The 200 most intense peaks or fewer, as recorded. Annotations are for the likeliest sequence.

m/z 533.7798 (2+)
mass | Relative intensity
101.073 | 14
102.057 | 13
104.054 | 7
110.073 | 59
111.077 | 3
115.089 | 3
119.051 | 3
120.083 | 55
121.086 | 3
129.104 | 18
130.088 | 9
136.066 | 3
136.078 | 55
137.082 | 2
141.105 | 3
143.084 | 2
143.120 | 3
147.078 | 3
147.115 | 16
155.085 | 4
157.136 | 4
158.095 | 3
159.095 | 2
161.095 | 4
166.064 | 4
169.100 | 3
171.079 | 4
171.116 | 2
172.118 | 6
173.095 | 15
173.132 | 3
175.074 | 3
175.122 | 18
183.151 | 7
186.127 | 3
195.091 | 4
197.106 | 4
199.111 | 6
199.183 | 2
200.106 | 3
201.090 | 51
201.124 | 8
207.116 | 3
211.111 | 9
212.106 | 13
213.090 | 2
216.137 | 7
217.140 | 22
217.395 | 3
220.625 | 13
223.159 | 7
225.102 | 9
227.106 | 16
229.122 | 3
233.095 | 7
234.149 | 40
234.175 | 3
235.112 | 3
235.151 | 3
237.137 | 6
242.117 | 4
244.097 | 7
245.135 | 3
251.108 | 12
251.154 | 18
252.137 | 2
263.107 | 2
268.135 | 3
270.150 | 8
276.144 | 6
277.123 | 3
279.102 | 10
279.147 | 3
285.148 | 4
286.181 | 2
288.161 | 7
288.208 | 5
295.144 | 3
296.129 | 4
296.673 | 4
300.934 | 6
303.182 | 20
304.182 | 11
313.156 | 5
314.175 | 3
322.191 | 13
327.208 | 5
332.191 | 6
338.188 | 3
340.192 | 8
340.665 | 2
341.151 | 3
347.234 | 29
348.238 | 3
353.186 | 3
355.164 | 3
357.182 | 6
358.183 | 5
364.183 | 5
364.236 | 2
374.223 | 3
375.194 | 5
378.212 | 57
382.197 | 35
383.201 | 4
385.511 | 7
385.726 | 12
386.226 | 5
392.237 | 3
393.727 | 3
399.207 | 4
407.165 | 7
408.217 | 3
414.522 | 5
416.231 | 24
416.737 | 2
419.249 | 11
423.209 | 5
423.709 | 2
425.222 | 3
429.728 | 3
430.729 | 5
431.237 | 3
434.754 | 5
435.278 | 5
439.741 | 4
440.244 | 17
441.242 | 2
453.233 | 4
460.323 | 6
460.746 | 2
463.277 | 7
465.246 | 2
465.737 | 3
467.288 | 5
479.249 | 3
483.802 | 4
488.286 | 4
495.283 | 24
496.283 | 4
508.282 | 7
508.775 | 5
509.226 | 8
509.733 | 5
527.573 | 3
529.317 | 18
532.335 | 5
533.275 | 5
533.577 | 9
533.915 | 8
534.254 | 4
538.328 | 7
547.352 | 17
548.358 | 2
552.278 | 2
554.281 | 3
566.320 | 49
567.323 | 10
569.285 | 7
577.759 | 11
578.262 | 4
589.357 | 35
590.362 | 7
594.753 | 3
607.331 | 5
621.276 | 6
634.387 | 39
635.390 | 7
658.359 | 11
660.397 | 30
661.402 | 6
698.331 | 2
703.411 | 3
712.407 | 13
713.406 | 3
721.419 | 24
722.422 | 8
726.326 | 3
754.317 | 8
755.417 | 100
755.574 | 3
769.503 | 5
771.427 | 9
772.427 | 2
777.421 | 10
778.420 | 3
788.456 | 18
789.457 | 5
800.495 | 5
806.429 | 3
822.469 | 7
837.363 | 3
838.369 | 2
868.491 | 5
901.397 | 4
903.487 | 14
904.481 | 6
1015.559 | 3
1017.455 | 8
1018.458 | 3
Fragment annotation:
175.122 y1 +R
288.208 y2 +L
419.249 y3 +M
589.357 y5 +GL
660.397 y6 +A
788.456 y7 +Q
903.487 y8 +D
279.102 b2 +YD
407.165 b3 +Q
158.095 y1-NH3
322.191 y6-NH3++
771.427 y7-NH3
251.108 a2
101.073 immonium Q
104.054 immonium M
136.078 immonium Y
137.082 immonium Y iso1
590.362 y5 iso1
661.402 y6 iso1
772.427 y7-NH3 iso1
789.457 y7 iso1
Candidates:
1. YDQAGLMLR	0.99
Monoisotopic mass: 1065.5277 Da; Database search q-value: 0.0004; Measured neutral mass: 1065.545 Da
Apparently also in the isolation window: MIHLAPNTSSSIISK, charge 3, m/z 533.63; its peaks: y1 147.115, y2 234.149, b2 245.135, y3 347.234, b3 382.197, y4 460.323, b4 495.283, y5 547.352, b5 566.320, y6 634.387, y7 721.419, b7 777.421, y8 822.469

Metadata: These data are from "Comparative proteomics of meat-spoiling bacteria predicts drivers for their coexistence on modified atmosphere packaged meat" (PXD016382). Sample details: material: bacterial cells; medium: meat simulation medium; time: exponential growth phase. For digestion, trypsin was used. Instrument: Q Exactive HF-X; fragmentation: HCD.